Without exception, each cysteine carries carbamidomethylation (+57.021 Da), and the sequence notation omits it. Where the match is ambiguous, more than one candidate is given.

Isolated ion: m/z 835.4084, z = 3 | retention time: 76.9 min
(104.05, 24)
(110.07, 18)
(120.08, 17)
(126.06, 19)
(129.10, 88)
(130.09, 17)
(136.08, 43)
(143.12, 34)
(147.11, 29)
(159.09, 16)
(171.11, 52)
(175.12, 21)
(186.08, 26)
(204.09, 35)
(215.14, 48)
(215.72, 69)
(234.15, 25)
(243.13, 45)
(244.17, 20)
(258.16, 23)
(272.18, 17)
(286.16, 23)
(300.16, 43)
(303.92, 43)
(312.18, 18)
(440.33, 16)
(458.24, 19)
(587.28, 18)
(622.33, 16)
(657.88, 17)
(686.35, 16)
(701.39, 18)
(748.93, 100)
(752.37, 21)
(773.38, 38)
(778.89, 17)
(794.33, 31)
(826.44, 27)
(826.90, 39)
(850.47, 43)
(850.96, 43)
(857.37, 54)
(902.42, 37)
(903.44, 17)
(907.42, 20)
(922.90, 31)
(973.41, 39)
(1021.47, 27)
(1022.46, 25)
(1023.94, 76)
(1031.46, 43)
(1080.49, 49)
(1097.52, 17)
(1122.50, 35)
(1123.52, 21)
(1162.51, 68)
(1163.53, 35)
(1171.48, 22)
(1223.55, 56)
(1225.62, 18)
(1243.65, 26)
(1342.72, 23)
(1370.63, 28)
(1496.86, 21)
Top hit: KVLVTIEEDDTVMEESVESHSK
Match probability: 0.99
Modified residues: none | Calculated mass: 2503.2000 Da | Precursor mass error: +1.4 ppm | Bonds covered: 11 of 21 | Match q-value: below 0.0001 | Measured neutral mass: 2503.203 Da | Residues the ladder does not order: K1-V4, T5-T11, S19-H20
Peaks accounted for: {"imm(M)": 104.05, "imm(H)": 110.07, "y1-H2O+": 129.10, "y1-NH3+": 130.09, "y1+": 147.11, "y2+": 234.15, "b4+": 440.33, "y4+": 458.24, "y5+": 587.28, "b11++": 622.33, "y6+": 686.35, "y7+": 773.38, "y8+": 902.42, "y17-H2O++": 973.41, "y18-H2O++": 1023.94, "y9+": 1031.46, "y10+": 1162.51, "b11+": 1243.65, "b12+": 1342.72}
Likely interfering peptide: VAEFTTNLMEEEEK (2+, m/z 835.39): b2+ 171.11, b3+ 300.16, y6+ 794.33, y9+ 1122.50, y10+ 1223.55, y11+ 1370.63

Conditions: Sampled organism(s): Mus musculus. Sample details: genotype: wild type; health: healthy. Enzymatic digestion was performed using trypsin. The fragmentation method was HCD, and the measurements were made on Q Exactive HF-X.